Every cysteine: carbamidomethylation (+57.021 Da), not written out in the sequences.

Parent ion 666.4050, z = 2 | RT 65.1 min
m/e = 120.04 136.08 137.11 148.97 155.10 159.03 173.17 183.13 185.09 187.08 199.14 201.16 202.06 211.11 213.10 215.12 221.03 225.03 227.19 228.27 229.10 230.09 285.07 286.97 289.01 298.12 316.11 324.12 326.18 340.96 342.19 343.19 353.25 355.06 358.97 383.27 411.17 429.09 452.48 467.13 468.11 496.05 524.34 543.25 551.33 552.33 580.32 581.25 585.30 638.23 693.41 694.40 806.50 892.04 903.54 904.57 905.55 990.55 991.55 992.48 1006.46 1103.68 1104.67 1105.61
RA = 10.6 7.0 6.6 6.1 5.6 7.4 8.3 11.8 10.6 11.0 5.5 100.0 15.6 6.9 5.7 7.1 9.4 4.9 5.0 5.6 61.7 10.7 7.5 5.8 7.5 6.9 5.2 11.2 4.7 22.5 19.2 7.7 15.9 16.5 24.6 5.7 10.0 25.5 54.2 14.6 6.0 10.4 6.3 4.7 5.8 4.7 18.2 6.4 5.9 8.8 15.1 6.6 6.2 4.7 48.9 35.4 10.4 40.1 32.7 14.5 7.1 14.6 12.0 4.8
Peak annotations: y1 (155.10) | y3 (353.25) | y4 (467.13) | y5 (580.32) | y6 (693.41) | y7 (806.50) | y8 (903.54) | y8²⁺ (452.48) | y9 (990.55) | y9²⁺ (496.05) | y10 (1103.68) | b2 (229.10) | b3 (342.19) | b4 (429.09) | b2-H2O (211.11) | b3-H2O (324.12) | b4-H2O (411.17) | a2 (201.16) | y4 13C (468.11) | y5 13C (581.25) | y6 13C (694.40) | y8 13C (904.57) | y10 13C (1104.67)
Potential peptides: {"DIISPLLLNPTK[+8.0142]": "near certain"}
Modified residues: a heavy SILAC label on K12; Monoisotopic mass: 1330.7952 Da; Mass error: +0.2 ppm; Bonds covered: 9 of 11; Species: Saccharomyces cerevisiae; Order taken from the database: D1-I2, P10-T11

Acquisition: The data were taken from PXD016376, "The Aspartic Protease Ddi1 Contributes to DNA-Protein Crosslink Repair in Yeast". This one is from Saccharomyces cerevisiae. Sample details: material: chromatin fraction. Peptides were generated by digestion with trypsin. Fragmentation was carried out by HCD, with Orbitrap Fusion as the instrument. Fragment m/z values are accurate only to about 0.5.